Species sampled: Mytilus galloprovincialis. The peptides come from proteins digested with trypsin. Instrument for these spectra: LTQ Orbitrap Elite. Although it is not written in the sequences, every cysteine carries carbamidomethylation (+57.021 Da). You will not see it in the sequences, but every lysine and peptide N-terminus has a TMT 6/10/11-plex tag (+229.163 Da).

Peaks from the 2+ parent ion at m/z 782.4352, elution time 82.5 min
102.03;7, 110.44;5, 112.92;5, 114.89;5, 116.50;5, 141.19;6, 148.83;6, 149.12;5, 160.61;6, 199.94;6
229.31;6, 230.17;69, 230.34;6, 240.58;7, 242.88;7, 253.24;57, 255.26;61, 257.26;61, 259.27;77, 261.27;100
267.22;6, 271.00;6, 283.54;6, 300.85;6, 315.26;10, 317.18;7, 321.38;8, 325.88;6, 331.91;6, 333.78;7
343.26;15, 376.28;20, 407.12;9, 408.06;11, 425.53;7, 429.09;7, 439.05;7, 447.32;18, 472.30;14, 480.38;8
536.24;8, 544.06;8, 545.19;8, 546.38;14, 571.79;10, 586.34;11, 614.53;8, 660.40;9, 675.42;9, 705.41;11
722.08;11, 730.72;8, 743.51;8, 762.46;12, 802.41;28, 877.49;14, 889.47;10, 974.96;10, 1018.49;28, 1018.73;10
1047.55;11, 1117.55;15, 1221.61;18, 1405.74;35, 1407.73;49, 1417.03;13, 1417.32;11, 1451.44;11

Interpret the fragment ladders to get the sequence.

In neutral form, the 2+ precursor at m/z 782.4352 has a mass of 1562.856 Da.

y ladder from the C-terminus, baseline water + proton = 19.018:
y1 376.28: +357.26 = K(+229.16)
y2 447.32: +71.04 = A
y3 546.38: +99.06 = V
y4 675.42: +129.04 = E
y5 762.46: +87.04 = S
y6 877.49: +115.03 = D
y ion 1221.61: +344.12 = residues left unassigned
Mass difference, last y ion to MH+: 342.25 = L/I with the terminal +229.16

Beginning at a proton (1.007), read the b ions from the N-terminus:
b1 343.26: +342.25 = L/I with the terminal +229.16
b2 472.30: +129.04 = E
b3 586.34: +114.04 = N
b5 802.41: +216.07 = tentatively D + T, or E + S, order unknown
b7 1018.49: +216.08 = tentatively D + T, or E + S, order unknown
b8 1117.55: +99.06 = V
Delta mass, final b ion to full peptide (MH+ minus water): 428.30 = tentatively A + K(+229.16), order unknown

The complement of y 877.49 lies 101.04 from b 586.34: T

This spectrum was matched to IENTDSEVAK, which has a computed mass of 1562.856 Da. Note that the steps do not separate L from I.

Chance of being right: 0.99
Ions assigned:
m/z 230.17: cleaved tag
m/z 315.26: a1
m/z 343.26: b1
m/z 376.28: y1
m/z 447.32: y2
m/z 472.30: b2
m/z 546.38: y3
m/z 586.34: b3
m/z 675.42: y4
m/z 762.46: y5
m/z 802.41: b5
m/z 877.49: y6
m/z 1018.49: b7
m/z 1117.55: b8
m/z 1221.61: y9